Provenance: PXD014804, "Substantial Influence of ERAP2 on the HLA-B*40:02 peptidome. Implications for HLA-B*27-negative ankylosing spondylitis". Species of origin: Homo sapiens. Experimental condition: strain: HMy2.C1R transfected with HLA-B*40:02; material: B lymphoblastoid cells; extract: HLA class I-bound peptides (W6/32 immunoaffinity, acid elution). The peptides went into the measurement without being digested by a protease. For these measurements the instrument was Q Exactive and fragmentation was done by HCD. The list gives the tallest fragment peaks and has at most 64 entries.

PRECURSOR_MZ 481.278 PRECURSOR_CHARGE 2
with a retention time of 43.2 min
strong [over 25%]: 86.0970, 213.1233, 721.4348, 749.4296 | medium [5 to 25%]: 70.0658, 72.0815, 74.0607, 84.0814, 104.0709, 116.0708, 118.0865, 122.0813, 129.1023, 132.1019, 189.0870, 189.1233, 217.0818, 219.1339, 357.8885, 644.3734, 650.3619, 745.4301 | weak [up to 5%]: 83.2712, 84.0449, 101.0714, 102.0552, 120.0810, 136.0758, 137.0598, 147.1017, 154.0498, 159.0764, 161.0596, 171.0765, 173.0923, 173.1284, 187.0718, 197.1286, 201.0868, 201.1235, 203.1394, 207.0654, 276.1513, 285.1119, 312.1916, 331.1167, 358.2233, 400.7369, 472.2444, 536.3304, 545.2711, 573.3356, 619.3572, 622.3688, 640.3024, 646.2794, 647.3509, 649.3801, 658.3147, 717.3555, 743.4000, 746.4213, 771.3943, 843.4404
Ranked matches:
#1 REAPPVVPP	good, 90%
Mods: none
Formula: C44H72N12O12
Calculated mass: 960.5393 Da
Matched intensity: 53%
Backbone bonds with an ion: 4 of 8
Species: Homo sapiens
Observed mass: 960.541 Da
Residues the ladder does not order: R1-P5
Ions assigned: 70.07: imm P, 72.08: imm V, 84.04: imm E-H2O, 102.06: imm E, 116.07: y1, 173.09: int(EA-CO), 197.13: int(PV), 201.09: int(EA), 213.12: y2, 276.15: b5^2, 312.19: y3, 622.37: a6, 650.36: b6, 721.43: a7, 749.43: b7